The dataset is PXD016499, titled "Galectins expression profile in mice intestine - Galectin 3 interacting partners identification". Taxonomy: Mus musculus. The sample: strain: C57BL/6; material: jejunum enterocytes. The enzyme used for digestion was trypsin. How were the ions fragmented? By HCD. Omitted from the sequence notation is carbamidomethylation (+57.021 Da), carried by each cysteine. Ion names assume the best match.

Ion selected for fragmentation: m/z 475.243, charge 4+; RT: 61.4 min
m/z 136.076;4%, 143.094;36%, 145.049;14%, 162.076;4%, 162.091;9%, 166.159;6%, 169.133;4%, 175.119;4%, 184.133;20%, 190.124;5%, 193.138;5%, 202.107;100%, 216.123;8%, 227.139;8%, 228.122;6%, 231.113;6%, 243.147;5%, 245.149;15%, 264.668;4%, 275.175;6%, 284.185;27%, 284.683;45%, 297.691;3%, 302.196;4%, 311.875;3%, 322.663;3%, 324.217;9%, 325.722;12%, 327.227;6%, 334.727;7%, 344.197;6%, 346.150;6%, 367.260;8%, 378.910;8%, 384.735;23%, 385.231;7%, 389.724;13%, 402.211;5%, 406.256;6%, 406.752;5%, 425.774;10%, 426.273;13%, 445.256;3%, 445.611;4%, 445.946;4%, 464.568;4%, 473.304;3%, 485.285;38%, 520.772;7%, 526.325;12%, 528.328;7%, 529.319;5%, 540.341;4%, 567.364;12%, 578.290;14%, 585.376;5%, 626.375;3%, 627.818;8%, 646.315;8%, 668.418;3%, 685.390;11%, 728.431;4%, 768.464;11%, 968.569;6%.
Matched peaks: y9(2+) at 578.29 | y6(2+) at 389.72 | y10(2+) at 627.82 | y8(2+) at 520.77 | b2 at 231.11 | b3 at 344.20 | immonium Y at 136.08 | y1 at 175.12 | y11(3+) at 464.57 | b5(2+) at 322.66
Ranking:
1. (+26)-FGLYHVDFDHVNRPR | 0.35
Observed mass: 1896.943 Da